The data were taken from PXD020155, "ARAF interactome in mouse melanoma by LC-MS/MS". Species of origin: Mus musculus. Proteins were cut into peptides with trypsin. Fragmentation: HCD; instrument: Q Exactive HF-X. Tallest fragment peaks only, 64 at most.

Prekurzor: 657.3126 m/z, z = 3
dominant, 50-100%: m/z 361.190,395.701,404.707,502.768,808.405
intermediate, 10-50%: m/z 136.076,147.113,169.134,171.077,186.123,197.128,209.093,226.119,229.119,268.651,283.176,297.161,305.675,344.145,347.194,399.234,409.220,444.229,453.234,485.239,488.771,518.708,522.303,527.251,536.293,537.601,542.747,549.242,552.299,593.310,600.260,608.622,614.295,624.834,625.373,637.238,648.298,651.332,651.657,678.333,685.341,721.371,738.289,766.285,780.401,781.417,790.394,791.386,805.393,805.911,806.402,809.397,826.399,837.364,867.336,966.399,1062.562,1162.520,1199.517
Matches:
1. RELHGQSPVVTPC[+305.0682]NK | good, 85%
2. none of these | speculative, 15%
Molecular formula: C80H132N26O28S2
Precursor mass error: +0.7 ppm
Intensity explained: 47%
Bonds covered: 10 of 14
Observed mass: 1968.916 Da
Order not fixed by the main ion series: R1-L3, P12-N14
Identified fragments:
147.113  y1
766.285  y4
867.336  y5
966.399  y6
1162.520  y8
399.234  b3
536.293  b4
268.651  b4++
593.310  b5
297.161  b5++
721.371  b6
361.190  b6++
808.405  b7
404.707  b7++
453.234  b8++
502.768  b9++
552.299  b10++
790.394  b7-H2O
791.386  b7-NH3
395.701  b7-H2O++
444.229  b8-H2O++
169.134  int. PV-CO
197.128  int. PV